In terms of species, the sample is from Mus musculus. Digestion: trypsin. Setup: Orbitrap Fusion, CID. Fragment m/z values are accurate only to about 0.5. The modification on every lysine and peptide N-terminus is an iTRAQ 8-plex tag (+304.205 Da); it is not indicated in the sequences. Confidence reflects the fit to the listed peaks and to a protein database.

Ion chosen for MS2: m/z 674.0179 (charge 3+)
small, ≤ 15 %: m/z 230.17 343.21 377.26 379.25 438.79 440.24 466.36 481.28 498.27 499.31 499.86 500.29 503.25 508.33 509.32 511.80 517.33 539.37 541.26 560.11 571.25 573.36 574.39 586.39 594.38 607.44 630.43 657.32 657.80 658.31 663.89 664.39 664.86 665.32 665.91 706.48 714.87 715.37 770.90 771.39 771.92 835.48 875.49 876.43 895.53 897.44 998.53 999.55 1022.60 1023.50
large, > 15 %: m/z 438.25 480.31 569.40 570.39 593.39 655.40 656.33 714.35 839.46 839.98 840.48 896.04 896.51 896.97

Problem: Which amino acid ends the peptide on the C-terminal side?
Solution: The residue is asparagine (N).

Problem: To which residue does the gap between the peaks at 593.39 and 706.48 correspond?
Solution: The two peaks differ by 113.09; this matches leucine or isoleucine (L/I), residue mass 113.08.

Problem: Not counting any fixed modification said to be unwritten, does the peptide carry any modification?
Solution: The answer is no.

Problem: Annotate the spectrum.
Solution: 230.17: y2 +PN; 343.21: y3 +L; 480.31: y4 +H; 593.39: y5 +L; 706.48: y6 +I; 835.48: y7 +E; 998.53: y8 +Y; 499.86: y8²⁺; 573.36: y9²⁺ +F; 875.49: b5; 1022.60: b6 +F; 657.80: b8²⁺ +YE; 714.35: b9²⁺ +I; 770.90: b10²⁺ +L; 839.46: b11²⁺ +H; 896.04: b12²⁺ +L; 481.28: y4+i; 594.38: y5+i; 876.43: b5+i; 999.55: y8+i; 1023.50: b6+i

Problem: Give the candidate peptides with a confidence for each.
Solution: EQQNAFYEILHLPN
Confidence: high

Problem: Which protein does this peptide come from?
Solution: Immunoglobulin G-binding protein A (spa, P38507, Staphylococcus aureus), residues 219 to 232.